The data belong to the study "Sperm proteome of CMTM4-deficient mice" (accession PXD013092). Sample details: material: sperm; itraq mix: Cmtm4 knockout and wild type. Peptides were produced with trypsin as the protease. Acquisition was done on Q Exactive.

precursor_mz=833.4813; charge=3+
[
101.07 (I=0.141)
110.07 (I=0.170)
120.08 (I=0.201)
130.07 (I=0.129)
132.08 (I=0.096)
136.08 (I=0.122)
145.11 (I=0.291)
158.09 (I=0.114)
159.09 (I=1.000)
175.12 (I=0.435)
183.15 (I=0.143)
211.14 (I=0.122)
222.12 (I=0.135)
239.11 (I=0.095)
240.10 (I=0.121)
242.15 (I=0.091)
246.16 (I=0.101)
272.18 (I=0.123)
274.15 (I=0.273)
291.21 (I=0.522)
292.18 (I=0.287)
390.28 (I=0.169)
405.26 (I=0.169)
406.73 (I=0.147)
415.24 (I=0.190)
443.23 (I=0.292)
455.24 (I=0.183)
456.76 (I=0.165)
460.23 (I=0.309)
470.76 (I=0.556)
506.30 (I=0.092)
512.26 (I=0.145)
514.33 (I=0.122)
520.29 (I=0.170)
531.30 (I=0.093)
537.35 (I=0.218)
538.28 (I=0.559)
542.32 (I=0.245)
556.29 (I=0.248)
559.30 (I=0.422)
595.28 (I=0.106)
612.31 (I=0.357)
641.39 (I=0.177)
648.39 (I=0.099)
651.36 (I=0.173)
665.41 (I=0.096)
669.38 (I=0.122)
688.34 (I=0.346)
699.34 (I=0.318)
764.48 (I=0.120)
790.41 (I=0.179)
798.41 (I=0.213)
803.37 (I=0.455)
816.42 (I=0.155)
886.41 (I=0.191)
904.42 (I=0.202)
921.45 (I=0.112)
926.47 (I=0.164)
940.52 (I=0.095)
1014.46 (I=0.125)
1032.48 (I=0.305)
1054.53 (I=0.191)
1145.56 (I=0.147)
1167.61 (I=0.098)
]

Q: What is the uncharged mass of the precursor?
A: That works out to 2497.422 Da: (m/z − 1.00728) × 3.

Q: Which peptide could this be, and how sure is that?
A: [+144.1021]-FIHVGNQVVSELGPIVQFVK[+144.1021] (0.99)

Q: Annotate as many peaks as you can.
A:
101.07 immonium Q
110.07 immonium H
120.08 immonium F
145.11 cleaved tag
291.21 y(1)+
292.18 b(1)+
390.28 y(2)+
405.26 b(2)+
406.73 b(6)++
470.76 b(7)++
514.33 a(3)+
520.29 b(8)++
537.35 y(3)+
542.32 b(3)+
641.39 b(4)+
648.39 y(4)-NH3+
665.41 y(4)+
764.48 y(5)+
940.52 b(7)+